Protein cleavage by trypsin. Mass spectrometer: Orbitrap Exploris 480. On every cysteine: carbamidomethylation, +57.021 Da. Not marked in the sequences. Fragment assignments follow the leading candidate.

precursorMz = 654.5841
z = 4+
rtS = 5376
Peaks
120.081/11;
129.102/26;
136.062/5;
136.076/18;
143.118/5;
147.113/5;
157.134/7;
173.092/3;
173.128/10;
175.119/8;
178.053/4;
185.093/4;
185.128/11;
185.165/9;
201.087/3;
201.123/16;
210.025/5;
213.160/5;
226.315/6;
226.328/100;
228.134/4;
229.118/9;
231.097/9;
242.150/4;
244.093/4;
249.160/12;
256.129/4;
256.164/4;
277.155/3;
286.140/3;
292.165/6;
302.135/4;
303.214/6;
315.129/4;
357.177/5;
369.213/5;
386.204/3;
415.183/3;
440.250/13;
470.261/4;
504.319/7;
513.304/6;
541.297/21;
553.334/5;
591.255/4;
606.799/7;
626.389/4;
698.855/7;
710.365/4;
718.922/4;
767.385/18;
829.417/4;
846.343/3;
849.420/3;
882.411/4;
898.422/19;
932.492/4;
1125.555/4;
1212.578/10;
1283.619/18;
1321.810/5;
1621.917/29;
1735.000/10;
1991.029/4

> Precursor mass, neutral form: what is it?
Mass (neutral) 2614.307 Da, computed as (m/z − 1.00728) × 4.

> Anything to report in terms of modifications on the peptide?
No, none.

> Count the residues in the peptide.
23 residues long.

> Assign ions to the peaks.
ion	m/z
imm. F	120.081
imm. Y	136.076
y1	175.119
a2	249.160
int. ALA	256.164
b2	277.155
int. PST	286.140
int. TEA	302.135
y2	303.214
int. LASN	386.204
int. PSTE	415.183
b4	504.319
y10++	606.799
y12++	698.855
y5	710.365
y6	767.385
y15++	849.420
y7	898.422
y9	1125.555
y10	1212.578
y11	1283.619

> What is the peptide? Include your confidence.
IYKVPSTETEALASNLMGMFEKR
Match probability: 0.99